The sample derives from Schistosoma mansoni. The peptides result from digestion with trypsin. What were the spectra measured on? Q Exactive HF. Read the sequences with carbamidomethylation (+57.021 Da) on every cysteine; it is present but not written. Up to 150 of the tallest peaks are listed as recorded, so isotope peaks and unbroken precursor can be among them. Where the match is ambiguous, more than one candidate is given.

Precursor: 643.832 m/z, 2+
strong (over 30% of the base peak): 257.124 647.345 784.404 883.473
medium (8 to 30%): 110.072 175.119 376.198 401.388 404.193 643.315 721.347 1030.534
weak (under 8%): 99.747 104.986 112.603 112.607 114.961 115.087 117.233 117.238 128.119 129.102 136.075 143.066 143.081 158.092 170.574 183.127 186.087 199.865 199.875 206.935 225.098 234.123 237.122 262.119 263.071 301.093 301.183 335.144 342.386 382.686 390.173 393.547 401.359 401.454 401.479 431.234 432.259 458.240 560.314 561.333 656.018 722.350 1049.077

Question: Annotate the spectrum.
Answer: y1 175.12, y4 432.26, y5 560.31, y6 647.35, y7 784.40, y8 883.47, y9 1030.53, b2 143.08, b3 257.12, b4 404.19, y1-NH3 158.09, a2 115.09, a4 376.20, internal-AN 186.09, internal-HS 225.10, internal-NF-CO 234.12, internal-NF 262.12, immonium H 110.07

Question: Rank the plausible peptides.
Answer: AANFVHSQAVSR
Match probability: 0.99

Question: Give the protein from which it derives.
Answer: Vacuolar proton pump subunit B (G4LWA8), residues 5 to 16.

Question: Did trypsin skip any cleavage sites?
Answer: No missed cleavages.